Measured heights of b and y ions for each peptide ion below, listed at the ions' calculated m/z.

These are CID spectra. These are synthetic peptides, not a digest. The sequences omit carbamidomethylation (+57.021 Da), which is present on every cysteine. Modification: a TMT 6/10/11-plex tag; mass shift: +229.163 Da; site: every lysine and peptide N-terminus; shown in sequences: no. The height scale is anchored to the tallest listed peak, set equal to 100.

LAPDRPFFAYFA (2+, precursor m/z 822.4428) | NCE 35
343.254|11 [b1]  400.187|1 [y3]  414.291|14 [b2]  513.800|3 [b7²⁺]  587.335|5 [b8²⁺]  618.292|5 [y5]  622.853|20 [b9²⁺]  626.371|27 [b4]
704.385|64 [b10²⁺]  765.361|10 [y6]  777.919|100 [b11²⁺]  782.472|10 [b5]  862.413|2 [y7]  1018.515|27 [y8]  1026.593|2 [b7]  1133.542|1 [y9]
1173.662|2 [b8]  1230.594|25 [y10]  1244.699|7 [b9]  1301.631|16 [y11]  1407.762|5 [b10]

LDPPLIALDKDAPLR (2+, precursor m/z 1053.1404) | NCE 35
343.254|2 [b1]  456.293|12 [y4]  458.281|29 [b2]  727.451|2 [y11²⁺]  765.471|1 [b5]  775.977|2 [y12²⁺]  824.503|100 [y13²⁺]  825.498|7 [b11²⁺]
878.555|2 [b6]  882.017|1 [y14²⁺]  928.578|14 [y6]  949.592|2 [b7]  1156.689|2 [y8]  1177.703|6 [b9]  1227.726|3 [y9]  1340.810|1 [y10]
1648.000|35 [y13]  1649.988|10 [b11]  1763.026|2 [y14]

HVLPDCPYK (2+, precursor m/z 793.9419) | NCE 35
367.229|38 [b1]  376.276|13 [y1]  466.298|60 [b2]  504.755|1 [y6²⁺]  539.339|6 [y2]  561.297|1 [y7²⁺]  579.382|79 [b3]  636.392|19 [y3]
676.434|2 [b4]  796.422|16 [y4]  911.449|6 [y5]  951.492|6 [b6]  1008.502|100 [y6]  1121.586|42 [y7]  1211.608|4 [b8]  1220.655|20 [y8]

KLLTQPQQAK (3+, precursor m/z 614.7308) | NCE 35
188.642|1 [y1²⁺]  294.218|4 [b1²⁺]  350.760|9 [b2²⁺]  352.219|1 [y4²⁺]  376.276|24 [y1]  400.745|53 [y5²⁺]  407.302|24 [b3²⁺]  447.313|39 [y2]
457.826|31 [b4²⁺]  464.774|1 [y6²⁺]  515.298|3 [y7²⁺]  521.855|100 [b5²⁺]  570.381|7 [b6²⁺]  571.840|3 [y8²⁺]  575.371|43 [y3]  587.428|5 [b1]
634.411|24 [b7²⁺]  698.440|27 [b8²⁺]  700.512|4 [b2]  703.430|10 [y4]  733.958|9 [b9²⁺]  800.483|82 [y5]  813.596|7 [b3]  914.644|8 [b4]
928.541|3 [y6]  1029.589|6 [y7]  1042.703|35 [b5]  1142.673|1 [y8]

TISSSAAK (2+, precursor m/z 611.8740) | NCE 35
303.195|15 [y4²⁺]  331.218|50 [b1]  376.276|44 [y1]  390.227|1 [y6²⁺]  444.302|43 [b2]  446.769|3 [y7²⁺]  447.313|37 [y2]  518.350|28 [y3]
531.334|31 [b3]  605.382|31 [y4]  618.366|10 [b4]  692.414|41 [y5]  705.398|24 [b5]  776.435|30 [b6]  779.446|100 [y6]  847.472|31 [b7]
892.530|68 [y7]

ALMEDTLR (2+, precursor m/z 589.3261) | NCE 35
175.119|6 [y1]  288.203|3 [y2]  301.207|10 [b1]  389.251|95 [y3]  414.291|8 [b2]  504.278|18 [y4]  545.332|8 [b3]  633.320|3 [y5]
674.374|19 [b4]  764.361|7 [y6]  789.401|100 [b5]  877.445|11 [y7]  890.449|15 [b6]  1003.533|12 [b7]

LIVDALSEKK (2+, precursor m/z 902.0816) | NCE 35
343.254|22 [b1]  376.276|10 [y1]  456.338|31 [b2]  531.850|2 [y5²⁺]  555.407|19 [b3]  567.368|77 [y6²⁺]  624.882|4 [y7²⁺]  670.434|100 [b4]
674.416|7 [y8²⁺]  714.447|12 [b9²⁺]  730.958|13 [y9²⁺]  733.534|36 [y2]  741.471|23 [b5]  854.555|29 [b6]  862.576|14 [y3]  941.587|9 [b7]
949.608|38 [y4]  1062.692|20 [y5]  1070.630|16 [b8]  1133.729|89 [y6]  1248.756|35 [y7]  1347.825|38 [y8]  1427.887|14 [b9]  1460.909|26 [y9]

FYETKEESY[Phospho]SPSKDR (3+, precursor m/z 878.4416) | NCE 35
290.146|2 [y2]  367.722|1 [y4²⁺]  377.239|8 [b1]  416.248|8 [y5²⁺]  459.764|5 [y6²⁺]  540.302|9 [b2]  564.329|10 [b5²⁺]  581.279|1 [y7²⁺]
624.795|13 [y8²⁺]  628.850|25 [b6²⁺]  647.404|6 [y3]  669.345|20 [b3]  689.316|4 [y9²⁺]  693.371|34 [b7²⁺]  734.436|5 [y4]  736.887|9 [b8²⁺]
753.837|8 [y10²⁺]  770.392|7 [b4]  831.489|100 [y5]  858.402|34 [b9²⁺]  901.918|7 [b10²⁺]  918.521|7 [y6]  932.466|4 [y11²⁺]  950.445|7 [b11²⁺]
982.990|17 [y12²⁺]  993.961|2 [b12²⁺]  1047.511|4 [y13²⁺]  1127.650|6 [b5]  1129.043|13 [y14²⁺]  1161.550|4 [y7]  1172.589|11 [b13²⁺]  1230.103|71 [b14²⁺]
1248.582|7 [y8]  1256.693|10 [b6]  1377.625|2 [y9]  1385.735|10 [b7]  1472.767|1 [b8]  1506.667|2 [y10]

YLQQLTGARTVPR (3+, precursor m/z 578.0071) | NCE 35
175.119|11 [y1]  272.172|17 [y2]  314.698|3 [y5²⁺]  350.217|6 [y6²⁺]  371.240|8 [y3]  378.727|6 [y7²⁺]  393.234|28 [b1]  429.251|8 [y8²⁺]
472.288|25 [y4]  485.793|11 [y9²⁺]  506.318|47 [b2]  549.823|19 [y10²⁺]  613.852|28 [y11²⁺]  630.867|28 [b9²⁺]  634.376|56 [b3]  670.394|58 [y12²⁺]
681.391|42 [b10²⁺]  699.426|8 [y6]  730.925|100 [b11²⁺]  756.448|11 [y7]  762.435|67 [b4]  779.451|64 [b12²⁺]  857.495|8 [y8]  875.519|17 [b5]
976.567|8 [b6]